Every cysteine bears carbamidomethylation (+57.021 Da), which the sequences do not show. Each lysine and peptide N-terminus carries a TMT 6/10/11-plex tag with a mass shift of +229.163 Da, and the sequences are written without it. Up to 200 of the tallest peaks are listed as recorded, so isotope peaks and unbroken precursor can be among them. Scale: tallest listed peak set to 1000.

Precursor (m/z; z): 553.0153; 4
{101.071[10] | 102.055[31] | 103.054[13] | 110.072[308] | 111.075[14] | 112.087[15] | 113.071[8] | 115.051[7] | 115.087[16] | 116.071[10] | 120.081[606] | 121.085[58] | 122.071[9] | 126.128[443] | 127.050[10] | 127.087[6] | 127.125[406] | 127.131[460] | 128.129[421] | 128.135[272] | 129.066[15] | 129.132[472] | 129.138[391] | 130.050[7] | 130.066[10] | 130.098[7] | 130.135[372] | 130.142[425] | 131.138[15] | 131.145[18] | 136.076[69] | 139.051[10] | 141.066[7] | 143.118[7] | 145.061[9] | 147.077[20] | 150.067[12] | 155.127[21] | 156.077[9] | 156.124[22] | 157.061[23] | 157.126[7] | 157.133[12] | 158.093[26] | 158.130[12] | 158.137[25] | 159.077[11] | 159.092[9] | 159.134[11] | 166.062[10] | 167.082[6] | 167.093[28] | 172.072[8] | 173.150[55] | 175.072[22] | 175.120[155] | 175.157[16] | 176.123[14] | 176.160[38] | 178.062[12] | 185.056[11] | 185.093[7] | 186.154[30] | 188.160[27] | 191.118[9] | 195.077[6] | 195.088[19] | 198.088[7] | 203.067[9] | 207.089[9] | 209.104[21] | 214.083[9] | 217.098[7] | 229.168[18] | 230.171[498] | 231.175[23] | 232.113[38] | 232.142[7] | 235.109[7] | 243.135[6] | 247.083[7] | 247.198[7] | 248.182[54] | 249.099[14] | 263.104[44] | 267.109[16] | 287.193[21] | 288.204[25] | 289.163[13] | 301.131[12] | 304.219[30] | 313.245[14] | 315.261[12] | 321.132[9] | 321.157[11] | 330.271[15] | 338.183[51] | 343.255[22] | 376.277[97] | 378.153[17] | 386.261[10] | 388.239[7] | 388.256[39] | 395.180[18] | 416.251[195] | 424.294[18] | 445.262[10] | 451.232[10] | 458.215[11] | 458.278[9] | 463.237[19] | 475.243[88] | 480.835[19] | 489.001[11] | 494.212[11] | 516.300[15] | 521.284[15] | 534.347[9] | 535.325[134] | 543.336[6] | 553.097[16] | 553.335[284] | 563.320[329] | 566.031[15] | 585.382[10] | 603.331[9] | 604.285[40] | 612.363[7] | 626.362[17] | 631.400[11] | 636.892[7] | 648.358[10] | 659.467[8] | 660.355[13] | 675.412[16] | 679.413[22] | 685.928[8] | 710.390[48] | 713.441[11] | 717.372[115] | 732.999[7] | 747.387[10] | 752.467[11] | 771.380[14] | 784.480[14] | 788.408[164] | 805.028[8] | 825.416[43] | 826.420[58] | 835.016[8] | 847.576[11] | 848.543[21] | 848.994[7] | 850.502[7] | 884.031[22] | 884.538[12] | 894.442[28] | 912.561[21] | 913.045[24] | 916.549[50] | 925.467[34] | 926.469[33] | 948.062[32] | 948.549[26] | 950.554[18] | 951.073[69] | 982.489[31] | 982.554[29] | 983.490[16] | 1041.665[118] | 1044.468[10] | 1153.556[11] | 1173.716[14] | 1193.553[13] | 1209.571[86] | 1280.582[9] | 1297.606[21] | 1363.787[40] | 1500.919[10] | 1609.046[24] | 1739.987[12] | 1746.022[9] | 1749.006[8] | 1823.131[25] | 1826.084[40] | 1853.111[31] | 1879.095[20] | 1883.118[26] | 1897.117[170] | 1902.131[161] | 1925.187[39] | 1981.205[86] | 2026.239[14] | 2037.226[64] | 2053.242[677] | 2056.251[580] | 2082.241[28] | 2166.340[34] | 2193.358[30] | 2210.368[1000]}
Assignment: WFFDSSGGNGHALEHYR, probability 99%
Chemical formula: C98[13C]4H138N27[15N]O28
Matched intensity: 55%
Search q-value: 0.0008
From protein: Ubiquitin carboxyl-terminal hydrolase 13 (USP13, Q92995)
Species: Homo sapiens
Fragment matches: 102.06 is imm. E | 110.07 is imm. H | 111.08 is imm. H M+1 | 112.09 is imm. R-NH3 | 120.08 is imm. F | 121.09 is imm. F M+1 | 126.13 is reporter ion | 127.13 is reporter ion | 127.13 is reporter ion | 128.13 is reporter ion | 128.14 is reporter ion | 129.13 is reporter ion | 129.14 is reporter ion | 130.14 is reporter ion | 130.14 is reporter ion | 131.14 is reporter ion | 131.15 is reporter ion | 136.08 is imm. Y | 158.09 is y1-NH3 | 159.09 is imm. W | 175.12 is y1 | 176.12 is y1 M+1 | 230.17 is intact tag | 231.18 is intact tag M+1 | 321.16 is y2-NH3 | 338.18 is y2 | 388.26 is a1 | 416.25 is b1 | 451.23 is HALE internal | 458.22 is y3-NH3 | 463.24 is y7(2+) | 475.24 is y3 | 535.33 is a2 | 563.32 is b2 | 604.29 is y4 | 710.39 is b3 | 717.37 is y5 | 771.38 is y6-NH3 | 788.41 is y6 | 825.42 is b4 | 894.44 is b5-H2O | 925.47 is y7 | 926.47 is y7 M+1 | 982.49 is y8 | 983.49 is y8 M+1 | 1153.56 is y10 | 1193.55 is y11-NH3 | 1280.58 is y12-NH3 | 1297.61 is y12

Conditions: This one is from Homo sapiens. Recorded for this sample: strain: iPSC line with NKX2-1 GFP and SFTPC tdTomato reporters; material: iPSC-derived alveolar epithelial type 2 cells; genotype: doxycycline-inducible KRAS G12D in AAVS1; extract: whole proteome; tmt mix: doxycycline vs vehicle. The protein sample was treated with trypsin for digestion. Measurements were performed with Q Exactive HF-X as the instrument. Multiply charged fragments may be listed at their singly charged m/z, since the data were charge-deconvoluted.